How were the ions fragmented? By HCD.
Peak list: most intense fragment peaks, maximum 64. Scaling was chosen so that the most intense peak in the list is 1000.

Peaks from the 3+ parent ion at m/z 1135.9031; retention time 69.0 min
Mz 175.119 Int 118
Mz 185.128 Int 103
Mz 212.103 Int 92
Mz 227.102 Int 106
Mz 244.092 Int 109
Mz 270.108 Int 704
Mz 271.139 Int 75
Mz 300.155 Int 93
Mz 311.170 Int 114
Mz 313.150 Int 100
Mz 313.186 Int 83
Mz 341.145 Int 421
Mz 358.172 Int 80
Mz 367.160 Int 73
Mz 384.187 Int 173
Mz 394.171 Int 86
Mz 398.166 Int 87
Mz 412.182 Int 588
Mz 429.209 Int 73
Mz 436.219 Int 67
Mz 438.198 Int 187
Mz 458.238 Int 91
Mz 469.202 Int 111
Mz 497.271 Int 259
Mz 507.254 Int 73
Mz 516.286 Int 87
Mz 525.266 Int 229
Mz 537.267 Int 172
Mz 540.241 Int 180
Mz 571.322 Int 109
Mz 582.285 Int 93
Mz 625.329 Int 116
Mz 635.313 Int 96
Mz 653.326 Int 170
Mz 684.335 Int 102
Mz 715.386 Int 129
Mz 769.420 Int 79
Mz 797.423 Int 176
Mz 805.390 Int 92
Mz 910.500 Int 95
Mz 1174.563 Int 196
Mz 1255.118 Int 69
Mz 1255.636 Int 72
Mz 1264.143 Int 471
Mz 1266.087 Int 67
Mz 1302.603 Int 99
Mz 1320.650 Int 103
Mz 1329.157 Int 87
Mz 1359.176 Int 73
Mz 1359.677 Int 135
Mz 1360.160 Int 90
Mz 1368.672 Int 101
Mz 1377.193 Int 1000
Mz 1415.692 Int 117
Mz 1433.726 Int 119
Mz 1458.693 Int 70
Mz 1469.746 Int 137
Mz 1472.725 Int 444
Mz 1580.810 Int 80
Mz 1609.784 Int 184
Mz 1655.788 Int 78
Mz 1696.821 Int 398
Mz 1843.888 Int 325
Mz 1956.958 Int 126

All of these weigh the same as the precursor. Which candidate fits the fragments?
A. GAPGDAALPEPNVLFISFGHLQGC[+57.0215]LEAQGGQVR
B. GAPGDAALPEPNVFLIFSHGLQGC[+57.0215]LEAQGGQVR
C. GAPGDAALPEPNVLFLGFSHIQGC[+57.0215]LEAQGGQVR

GAPGDAALPEPNVFLIFSHGLQGC[+57.0215]LEAQGGQVR, choice B.

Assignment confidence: 99%
Peak annotations: y1 = 175.119; y5 = 516.286; y7 = 715.386; y11 = 1174.563; y12 = 1302.603; y13 = 1415.692; y14 = 1472.725; y15 = 1609.784; y15²⁺ = 805.390; y16 = 1696.821; y17 = 1843.888; y18 = 1956.958; y23²⁺ = 1264.143; y25²⁺ = 1377.193; y26²⁺ = 1433.726; b5 = 398.166; b6 = 469.202; b7 = 540.241; b8 = 653.326; y23-NH3²⁺ = 1255.636; y25-NH3²⁺ = 1368.672; b8-H2O = 635.313; a8 = 625.329; internal-AL = 185.128; internal-PN = 212.103; internal-PE = 227.102; internal-GDA = 244.092; internal-PGD = 270.108; internal-PNV = 311.170; internal-EPN = 341.145; internal-PGDAA = 412.182; internal-PEPN = 438.198; internal-PNVF = 458.238; internal-PGDAAL = 525.266; internal-PEPNV = 537.267; internal-PNVFL = 571.322; internal-PEPNVF = 684.335